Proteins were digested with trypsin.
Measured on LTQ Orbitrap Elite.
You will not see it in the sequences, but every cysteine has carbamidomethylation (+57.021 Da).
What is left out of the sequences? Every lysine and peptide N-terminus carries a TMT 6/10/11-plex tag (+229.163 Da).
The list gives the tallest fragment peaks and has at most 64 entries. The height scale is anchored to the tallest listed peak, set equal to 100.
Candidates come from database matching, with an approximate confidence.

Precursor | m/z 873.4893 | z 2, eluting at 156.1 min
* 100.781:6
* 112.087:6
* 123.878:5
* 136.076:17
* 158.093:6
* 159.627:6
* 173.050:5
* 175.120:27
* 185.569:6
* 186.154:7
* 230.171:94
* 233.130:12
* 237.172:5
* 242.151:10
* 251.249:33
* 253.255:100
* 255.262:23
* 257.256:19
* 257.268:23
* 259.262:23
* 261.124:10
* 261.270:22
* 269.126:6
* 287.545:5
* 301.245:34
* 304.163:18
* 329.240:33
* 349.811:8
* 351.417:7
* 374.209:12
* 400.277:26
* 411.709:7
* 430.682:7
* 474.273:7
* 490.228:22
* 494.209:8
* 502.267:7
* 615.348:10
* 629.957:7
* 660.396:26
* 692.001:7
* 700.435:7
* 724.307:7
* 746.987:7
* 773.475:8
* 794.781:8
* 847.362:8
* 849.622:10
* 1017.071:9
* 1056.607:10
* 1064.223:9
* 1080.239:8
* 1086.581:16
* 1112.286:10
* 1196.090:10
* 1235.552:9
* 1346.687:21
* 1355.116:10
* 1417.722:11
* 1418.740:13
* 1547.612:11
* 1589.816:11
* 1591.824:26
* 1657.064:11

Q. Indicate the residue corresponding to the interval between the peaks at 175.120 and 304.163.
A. The step is 129.043; glutamate (E) has residue mass 129.043 and matches it.

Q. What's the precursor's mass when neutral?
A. Using (m/z − 1.00728) × 2, the mass is 1744.964 Da.

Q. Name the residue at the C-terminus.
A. The residue is arginine (R).

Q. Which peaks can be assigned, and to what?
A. 175.120 (y1) | 304.163 (y2) | 490.228 (y4) | 1086.581 (y9) | 1346.687 (y11) | 329.240 (b1) | 400.277 (b2) | 660.396 (b4) | 773.475 (b5) | 158.093 (y1-NH3) | 301.245 (a1) | 374.209 (internal PYL) | 502.267 (internal PYLQ) | 615.348 (internal PYLQL) | 112.087 (immonium R-NH3) | 136.076 (immonium Y) | 230.171 (tag ion)

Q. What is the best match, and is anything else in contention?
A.
* VAPYLQLIEGEER (0.99)

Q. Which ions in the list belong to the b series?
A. b1, b2, b4 and b5.

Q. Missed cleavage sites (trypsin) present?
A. Missed cleavages: none.

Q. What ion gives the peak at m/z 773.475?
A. The identity of the m/z 773.475 peak is b5: the first 5 residues (VAPYL), charge 1+.